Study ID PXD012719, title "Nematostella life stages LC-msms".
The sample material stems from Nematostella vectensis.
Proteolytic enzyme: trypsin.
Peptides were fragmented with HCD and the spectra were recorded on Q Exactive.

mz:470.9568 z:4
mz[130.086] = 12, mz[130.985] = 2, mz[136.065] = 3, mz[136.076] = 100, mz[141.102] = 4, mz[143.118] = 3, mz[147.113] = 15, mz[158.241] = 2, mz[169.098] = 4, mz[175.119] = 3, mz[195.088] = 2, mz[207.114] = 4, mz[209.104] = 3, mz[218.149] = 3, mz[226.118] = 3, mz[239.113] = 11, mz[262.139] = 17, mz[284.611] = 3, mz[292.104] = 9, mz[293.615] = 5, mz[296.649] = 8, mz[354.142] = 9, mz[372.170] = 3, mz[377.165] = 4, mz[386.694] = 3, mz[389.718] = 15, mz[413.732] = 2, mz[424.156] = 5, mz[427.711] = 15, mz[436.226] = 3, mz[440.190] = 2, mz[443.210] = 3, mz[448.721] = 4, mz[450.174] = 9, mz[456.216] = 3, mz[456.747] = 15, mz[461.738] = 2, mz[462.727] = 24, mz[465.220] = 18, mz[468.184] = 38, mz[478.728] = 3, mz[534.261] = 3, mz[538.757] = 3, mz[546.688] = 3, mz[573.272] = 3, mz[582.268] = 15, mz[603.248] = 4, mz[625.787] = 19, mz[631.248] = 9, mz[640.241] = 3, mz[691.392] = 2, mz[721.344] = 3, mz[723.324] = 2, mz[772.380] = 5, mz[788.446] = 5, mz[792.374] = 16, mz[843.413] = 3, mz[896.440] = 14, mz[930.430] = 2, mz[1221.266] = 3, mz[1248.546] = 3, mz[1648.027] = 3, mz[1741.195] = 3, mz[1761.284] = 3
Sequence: HTDNYSSFHAESKDDK
Estimated probability: 0.99
Monoisotopic mass: 1879.7973 Da
Matched intensity: 61%
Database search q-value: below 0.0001
From protein: Uncharacterized protein (NEMVEDRAFT_v1g239773, A7RPG6)
Location: 64-79
Precursor neutral mass: 1879.798 Da
Residues the ladder does not order: H1-T2, S12-K13
Identified fragments:
y1	147.11
y2	262.14
y3	377.17
y5(2+)	296.65
y6	721.34
y7	792.37
y8(2+)	465.22
y9(2+)	538.76
y10(2+)	582.27
y11(2+)	625.79
b2	239.11
b3	354.14
b4	468.18
b5	631.25
y1-17	130.09
y8-18(2+)	456.22
y10-18(2+)	573.27
b4-18	450.17
a4	440.19
a5	603.25
internal-HA	209.10
imm Y	136.08